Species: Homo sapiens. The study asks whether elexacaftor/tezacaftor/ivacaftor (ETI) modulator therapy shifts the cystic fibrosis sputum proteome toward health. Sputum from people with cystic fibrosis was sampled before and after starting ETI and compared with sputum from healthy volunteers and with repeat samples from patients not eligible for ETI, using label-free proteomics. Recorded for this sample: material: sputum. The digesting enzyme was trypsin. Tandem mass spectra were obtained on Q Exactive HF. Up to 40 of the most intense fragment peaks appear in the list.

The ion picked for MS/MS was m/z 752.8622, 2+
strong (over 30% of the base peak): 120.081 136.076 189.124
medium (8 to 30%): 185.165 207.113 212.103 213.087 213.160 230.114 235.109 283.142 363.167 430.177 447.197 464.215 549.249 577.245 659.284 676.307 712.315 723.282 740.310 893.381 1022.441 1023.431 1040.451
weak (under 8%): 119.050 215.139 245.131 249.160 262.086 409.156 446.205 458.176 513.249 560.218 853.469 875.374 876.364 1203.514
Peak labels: 120.081 Imm-F, 136.076 Imm-Y, 185.165 int IV-CO, 189.124 y2, 207.113 a2, 212.103 int QT-H2O, 213.160 int IV, 230.114 int QT, 235.109 b2, 262.086 int NM(ox), 283.142 int PAN, 363.167 b3, 409.156 int NM(ox)F, 430.177 int PANM(ox), 446.205 b4-H2O, 458.176 int M(ox)FY, 464.215 b4, 577.245 int PANM(ox)F, 740.310 int PANM(ox)FY, 875.374 b8-H2O, 876.364 b8-NH3, 893.381 b8, 1022.441 b9-H2O, 1023.431 b9-NH3, 1040.451 b9, 1203.514 b10
Proposed peptide: YAQTPANM(ox)FYIVA (confidence 95%)
Mods: oxidation on M8
Elemental formula: C70H101N15O20S
Calculated mass: 1503.7068 Da
Precursor error: +2.0 ppm
Explained intensity: 79%
Backbone bonds with an ion: 7 of 12
Neutral mass: 1503.710 Da
Order not shown by the fragments: Y1-A2, P5-M8, V12-A13